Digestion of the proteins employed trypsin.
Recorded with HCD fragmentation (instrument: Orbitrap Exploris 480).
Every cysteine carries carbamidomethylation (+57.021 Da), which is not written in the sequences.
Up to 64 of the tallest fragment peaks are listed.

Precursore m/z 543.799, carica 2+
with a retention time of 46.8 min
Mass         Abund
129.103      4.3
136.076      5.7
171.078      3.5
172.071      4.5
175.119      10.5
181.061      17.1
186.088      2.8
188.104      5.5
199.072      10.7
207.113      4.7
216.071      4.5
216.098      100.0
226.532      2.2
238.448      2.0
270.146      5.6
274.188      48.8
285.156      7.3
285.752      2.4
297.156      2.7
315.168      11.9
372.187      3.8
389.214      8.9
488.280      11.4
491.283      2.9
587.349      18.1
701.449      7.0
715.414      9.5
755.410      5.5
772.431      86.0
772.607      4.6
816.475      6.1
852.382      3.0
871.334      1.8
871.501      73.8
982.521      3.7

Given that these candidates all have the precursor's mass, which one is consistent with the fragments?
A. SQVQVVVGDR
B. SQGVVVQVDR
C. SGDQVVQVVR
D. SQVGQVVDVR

D: SQVGQVVDVR.

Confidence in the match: almost certain, 99%
Ions assigned: 175.119 y1, 186.088 internal-GQ, 188.104 a2, 199.072 b2-17, 216.098 b2, 274.188 y2, 285.156 internal-QVG, 297.156 b3-18, 315.168 b3, 372.187 b4, 389.214 y3, 488.280 y4, 491.283 y9-18^2, 587.349 y5, 715.414 y6, 755.410 y7-17, 772.431 y7, 871.501 y8, 982.521 y9-17